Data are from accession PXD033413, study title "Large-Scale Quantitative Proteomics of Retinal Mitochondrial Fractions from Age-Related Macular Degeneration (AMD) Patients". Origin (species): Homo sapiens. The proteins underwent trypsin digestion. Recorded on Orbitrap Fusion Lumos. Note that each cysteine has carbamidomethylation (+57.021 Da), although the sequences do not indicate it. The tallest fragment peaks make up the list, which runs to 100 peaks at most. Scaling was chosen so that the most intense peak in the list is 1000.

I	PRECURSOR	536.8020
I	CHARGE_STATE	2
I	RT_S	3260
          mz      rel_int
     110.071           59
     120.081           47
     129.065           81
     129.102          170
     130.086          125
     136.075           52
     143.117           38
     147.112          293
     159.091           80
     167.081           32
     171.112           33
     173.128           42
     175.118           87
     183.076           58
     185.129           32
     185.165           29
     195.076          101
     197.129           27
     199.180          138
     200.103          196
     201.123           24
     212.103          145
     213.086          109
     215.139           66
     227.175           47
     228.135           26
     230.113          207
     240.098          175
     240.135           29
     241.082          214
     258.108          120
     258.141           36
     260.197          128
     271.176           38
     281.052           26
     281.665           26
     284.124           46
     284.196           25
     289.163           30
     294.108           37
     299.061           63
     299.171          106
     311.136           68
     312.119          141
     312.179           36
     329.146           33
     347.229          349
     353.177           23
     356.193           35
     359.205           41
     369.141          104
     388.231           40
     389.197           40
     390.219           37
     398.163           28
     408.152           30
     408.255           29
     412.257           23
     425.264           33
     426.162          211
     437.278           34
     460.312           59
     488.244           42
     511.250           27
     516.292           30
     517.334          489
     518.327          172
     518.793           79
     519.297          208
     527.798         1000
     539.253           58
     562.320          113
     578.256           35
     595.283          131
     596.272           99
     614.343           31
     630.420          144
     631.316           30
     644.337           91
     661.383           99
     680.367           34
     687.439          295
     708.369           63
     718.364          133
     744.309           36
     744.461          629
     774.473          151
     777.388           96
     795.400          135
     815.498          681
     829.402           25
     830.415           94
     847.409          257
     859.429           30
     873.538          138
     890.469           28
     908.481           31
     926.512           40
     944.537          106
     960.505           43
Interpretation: QEAGGLGISIK (prob. 0.99)
Formula: C46H81N13O16
Source protein: Beta-2-syntrophin (SNTB2, Q13425)
Residues: 121-131
Protein's organism: Homo sapiens
Observed mass: 1071.589 Da
Annotation: 129.07 int AG, 129.10 y1-H2O, 130.09 y1-NH3, 143.12 int GL-CO, 147.11 y1, 171.11 int GL, 173.13 int IS-CO, 201.12 int IS, 228.14 int GGL, 230.11 a2, 240.10 b2-H2O, 241.08 b2-NH3, 258.11 b2, 260.20 y2, 284.20 int LGI, 299.17 int AGGL, 311.14 b3-H2O, 312.12 b3-NH3, 329.15 b3, 347.23 y3, 369.14 b4-NH3, 408.26 y9 2+, 426.16 b5-NH3, 460.31 y4, 517.33 y5, 527.80 p-H2O 2+, 595.28 b7-H2O, 596.27 b7-NH3, 630.42 y6, 687.44 y7, 708.37 b8-H2O, 744.46 y8, 795.40 b9-H2O, 815.50 y9, 908.48 b10-H2O, 944.54 y10